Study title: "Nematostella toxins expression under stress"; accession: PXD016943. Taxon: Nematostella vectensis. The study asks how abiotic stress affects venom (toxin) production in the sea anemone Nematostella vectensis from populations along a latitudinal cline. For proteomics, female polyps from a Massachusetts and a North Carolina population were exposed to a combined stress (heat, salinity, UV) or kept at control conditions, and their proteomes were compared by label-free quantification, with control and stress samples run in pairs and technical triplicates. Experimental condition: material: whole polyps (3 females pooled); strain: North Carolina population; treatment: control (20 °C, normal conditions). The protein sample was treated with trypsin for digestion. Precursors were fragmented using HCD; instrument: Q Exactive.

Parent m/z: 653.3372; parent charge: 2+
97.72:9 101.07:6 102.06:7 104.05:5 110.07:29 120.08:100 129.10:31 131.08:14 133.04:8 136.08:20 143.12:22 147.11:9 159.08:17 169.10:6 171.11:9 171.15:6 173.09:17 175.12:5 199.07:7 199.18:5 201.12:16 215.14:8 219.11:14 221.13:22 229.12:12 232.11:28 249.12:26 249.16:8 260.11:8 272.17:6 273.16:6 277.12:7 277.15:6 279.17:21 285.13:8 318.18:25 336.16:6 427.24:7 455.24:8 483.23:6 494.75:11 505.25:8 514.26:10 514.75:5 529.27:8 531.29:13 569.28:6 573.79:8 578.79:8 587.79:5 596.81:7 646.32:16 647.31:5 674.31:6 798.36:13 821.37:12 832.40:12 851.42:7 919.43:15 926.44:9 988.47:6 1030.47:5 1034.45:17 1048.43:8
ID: GIFHNNDKTFL - 0.99
Mods: none; Chemical formula: C60H88N16O17; Calculated mass: 1304.6513 Da; Error: +6.5 ppm; Matched intensity: 38%; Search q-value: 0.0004; Neutral mass: 1304.660 Da; Cleavage: one end was not made by the enzyme; Order not fixed by the main ion series: G1-I2, N6-D7
Ions assigned: 110.07 imm(H), 120.08 imm(F), 143.12 a2, 171.11 b2, 279.17 y2, 318.18 b3, 427.24 a4, 455.24 b4, 494.75 y8^2, 505.25 b9-H2O^2, 514.26 b9^2, 569.28 b5, 578.79 b10-H2O^2, 587.79 b10^2, 798.36 b7, 851.42 y7, 926.44 b8, 988.47 y8